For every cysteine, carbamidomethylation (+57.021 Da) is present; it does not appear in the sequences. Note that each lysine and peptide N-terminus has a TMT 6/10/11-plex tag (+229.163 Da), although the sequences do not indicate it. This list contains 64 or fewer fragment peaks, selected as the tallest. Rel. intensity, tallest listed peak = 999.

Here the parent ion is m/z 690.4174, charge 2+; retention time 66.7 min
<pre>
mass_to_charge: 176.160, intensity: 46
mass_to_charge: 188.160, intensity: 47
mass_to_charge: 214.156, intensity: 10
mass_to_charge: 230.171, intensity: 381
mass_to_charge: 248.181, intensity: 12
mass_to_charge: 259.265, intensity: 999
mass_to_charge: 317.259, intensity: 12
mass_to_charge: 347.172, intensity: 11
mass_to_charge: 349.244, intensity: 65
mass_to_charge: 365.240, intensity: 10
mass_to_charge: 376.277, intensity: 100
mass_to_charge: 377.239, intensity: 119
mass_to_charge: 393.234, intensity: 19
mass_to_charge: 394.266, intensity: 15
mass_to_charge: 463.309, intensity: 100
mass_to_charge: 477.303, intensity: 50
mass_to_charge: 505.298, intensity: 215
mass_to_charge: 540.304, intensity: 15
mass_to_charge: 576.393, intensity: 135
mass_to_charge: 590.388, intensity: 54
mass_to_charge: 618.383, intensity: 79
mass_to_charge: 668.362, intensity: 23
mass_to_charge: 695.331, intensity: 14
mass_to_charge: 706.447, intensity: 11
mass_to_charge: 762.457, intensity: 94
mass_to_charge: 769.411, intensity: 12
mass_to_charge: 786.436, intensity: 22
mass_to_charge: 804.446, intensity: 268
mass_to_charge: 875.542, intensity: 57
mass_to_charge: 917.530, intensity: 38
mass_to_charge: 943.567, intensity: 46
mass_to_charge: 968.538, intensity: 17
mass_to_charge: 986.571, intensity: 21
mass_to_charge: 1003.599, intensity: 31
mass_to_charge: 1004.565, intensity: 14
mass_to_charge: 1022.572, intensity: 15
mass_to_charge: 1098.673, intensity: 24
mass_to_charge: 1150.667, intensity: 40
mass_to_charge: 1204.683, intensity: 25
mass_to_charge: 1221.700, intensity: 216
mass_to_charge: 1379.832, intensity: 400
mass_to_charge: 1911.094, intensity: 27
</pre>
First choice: FQIADISK
Est. probability: 99%
Modified residues: only the fixed ones
Calculated monoisotopic mass: 1378.8226 Da
Matched intensity: 57%
Backbone bonds with an ion: 6 of 7
Protein match: tRNA threonylcarbamoyladenosine dehydratase (tcdA, O32037)
Taxon: Bacillus subtilis
Precursor neutral mass: 1378.820 Da
Stretches of unproven order: A4-D5
Peak identities:
* 230.171 = whole tag
* 349.244 = a1
* 376.277 = y1
* 377.239 = b1
* 463.309 = y2
* 477.303 = a2
* 505.298 = b2
* 576.393 = y3
* 590.388 = a3
* 618.383 = b3
* 762.457 = y5
* 786.436 = b5-H2O
* 804.446 = b5
* 875.542 = y6
* 917.530 = b6
* 986.571 = y7-NH3
* 1003.599 = y7
* 1004.565 = b7
* 1379.832 = prec

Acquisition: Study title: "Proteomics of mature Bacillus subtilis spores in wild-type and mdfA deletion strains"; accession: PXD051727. Source species: Bacillus subtilis PY79. The sample: strain: PY79; material: mature spores; extract: high pH reversed-phase peptide fraction; fraction: 6. The proteins underwent trypsin digestion. Analysis was carried out on Orbitrap Fusion.